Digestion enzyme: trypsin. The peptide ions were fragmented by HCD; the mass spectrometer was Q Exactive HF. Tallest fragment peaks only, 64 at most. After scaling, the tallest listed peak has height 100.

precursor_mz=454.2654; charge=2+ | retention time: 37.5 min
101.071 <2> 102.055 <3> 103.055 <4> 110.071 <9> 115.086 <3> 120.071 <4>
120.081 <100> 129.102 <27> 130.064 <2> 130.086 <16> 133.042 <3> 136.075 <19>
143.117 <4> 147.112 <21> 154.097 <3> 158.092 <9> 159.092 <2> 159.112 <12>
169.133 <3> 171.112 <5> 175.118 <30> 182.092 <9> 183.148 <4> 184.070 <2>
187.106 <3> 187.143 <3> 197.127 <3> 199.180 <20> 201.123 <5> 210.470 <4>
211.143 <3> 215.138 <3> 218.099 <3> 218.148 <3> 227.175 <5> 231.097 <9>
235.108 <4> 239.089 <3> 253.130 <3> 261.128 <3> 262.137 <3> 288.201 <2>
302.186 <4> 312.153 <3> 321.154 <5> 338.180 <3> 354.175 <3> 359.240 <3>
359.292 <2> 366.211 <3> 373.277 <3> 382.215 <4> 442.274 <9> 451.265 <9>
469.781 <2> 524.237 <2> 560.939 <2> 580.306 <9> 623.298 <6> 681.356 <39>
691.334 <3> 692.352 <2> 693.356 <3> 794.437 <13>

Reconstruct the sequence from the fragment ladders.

The precursor ion at m/z 454.2654 carries charge 2+, so its neutral mass is 906.516 Da.

Series: y; read from: C-terminus; start: water plus a proton (19.018):
y1 175.118: +156.100 = R
y2 338.180: +163.062 = Y
y3 451.265: +113.085 = L/I
y4 580.306: +129.041 = E
y5 681.356: +101.050 = T
y6 794.437: +113.081 = L/I
Remaining mass between the last y ion and MH+: 113.09 = L/I

We match the spectrum to ILTEIYR, calculated mass 906.517 Da. Telling L from I takes more than these masses.

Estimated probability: 0.99
Annotation:
* 175.12 = y(1)
* 338.18 = y(2)
* 451.27 = y(3)
* 580.31 = y(4)
* 681.36 = y(5)
* 794.44 = y(6)
* 227.18 = b(2)
* 158.09 = y(1)-NH3
* 321.15 = y(2)-NH3
* 199.18 = a(2)
* 102.06 = imm(E)
* 136.08 = imm(Y)